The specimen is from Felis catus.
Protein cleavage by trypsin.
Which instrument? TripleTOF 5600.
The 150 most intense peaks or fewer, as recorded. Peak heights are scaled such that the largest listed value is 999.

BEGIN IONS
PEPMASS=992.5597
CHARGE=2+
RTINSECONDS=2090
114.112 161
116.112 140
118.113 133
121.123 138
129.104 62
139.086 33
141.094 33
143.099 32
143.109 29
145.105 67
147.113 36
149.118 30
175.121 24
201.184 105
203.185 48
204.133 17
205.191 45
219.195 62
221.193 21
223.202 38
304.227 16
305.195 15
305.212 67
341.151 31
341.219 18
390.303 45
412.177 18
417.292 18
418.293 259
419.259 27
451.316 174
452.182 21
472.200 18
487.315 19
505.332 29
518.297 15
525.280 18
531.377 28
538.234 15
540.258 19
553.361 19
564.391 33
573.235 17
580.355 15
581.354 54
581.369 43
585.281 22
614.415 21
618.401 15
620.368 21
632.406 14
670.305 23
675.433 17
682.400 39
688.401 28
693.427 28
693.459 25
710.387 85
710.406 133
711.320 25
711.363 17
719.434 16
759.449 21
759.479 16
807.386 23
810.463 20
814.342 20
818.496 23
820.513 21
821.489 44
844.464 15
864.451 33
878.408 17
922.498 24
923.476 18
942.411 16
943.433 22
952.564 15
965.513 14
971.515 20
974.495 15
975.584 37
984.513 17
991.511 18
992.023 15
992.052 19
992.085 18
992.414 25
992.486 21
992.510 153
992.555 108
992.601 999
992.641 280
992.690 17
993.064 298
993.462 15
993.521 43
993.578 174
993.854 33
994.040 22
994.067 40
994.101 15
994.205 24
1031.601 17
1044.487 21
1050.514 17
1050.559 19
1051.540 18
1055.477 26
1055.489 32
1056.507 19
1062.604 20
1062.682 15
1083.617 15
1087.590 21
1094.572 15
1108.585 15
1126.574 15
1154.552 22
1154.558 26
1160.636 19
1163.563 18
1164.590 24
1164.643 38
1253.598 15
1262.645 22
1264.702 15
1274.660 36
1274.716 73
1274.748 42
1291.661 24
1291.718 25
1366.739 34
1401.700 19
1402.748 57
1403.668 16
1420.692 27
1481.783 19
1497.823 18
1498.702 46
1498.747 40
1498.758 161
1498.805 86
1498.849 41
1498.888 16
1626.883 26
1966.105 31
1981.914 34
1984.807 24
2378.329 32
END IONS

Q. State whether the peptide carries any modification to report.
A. Yes, as follows: an iTRAQ 8-plex tag on the N-terminus and an iTRAQ 8-plex tag on K11.

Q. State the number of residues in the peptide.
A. A total of 11 residues.

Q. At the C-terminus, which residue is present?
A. K, that is, lysine.

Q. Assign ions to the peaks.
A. 418.293 [b1], 451.316 [y1], 114.112 [reporter ion], 116.112 [reporter ion], 710.406 [b3], 118.113 [reporter ion], 992.555 [parent++], 1274.716 [y8], 305.212 [tag ion], 581.354 [b2], 390.303 [a1], 821.489 [y4], 682.400 [a3], 1274.660 [b8-NH3], 564.391 [y2], 693.427 [y3], 1420.692 [b9], 922.498 [b5], 1291.661 [b8], 1160.636 [y7-NH3], 553.361 [a2], 1050.559 [b6], 675.433 [y3-H2O], 1403.668 [b9-NH3]

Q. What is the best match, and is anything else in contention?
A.
1. [iTRAQ8plex]-LYEPDQLQELK[iTRAQ8plex]: 0.99

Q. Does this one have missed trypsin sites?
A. None present.

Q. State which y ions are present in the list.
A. y1, y2, y3, y4 and y8.

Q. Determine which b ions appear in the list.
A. b1, b2, b3, b5, b6, b8 and b9.

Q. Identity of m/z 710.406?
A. Ion b3 is the peak at m/z 710.406: the first 3 residues (LYE), charge 1+.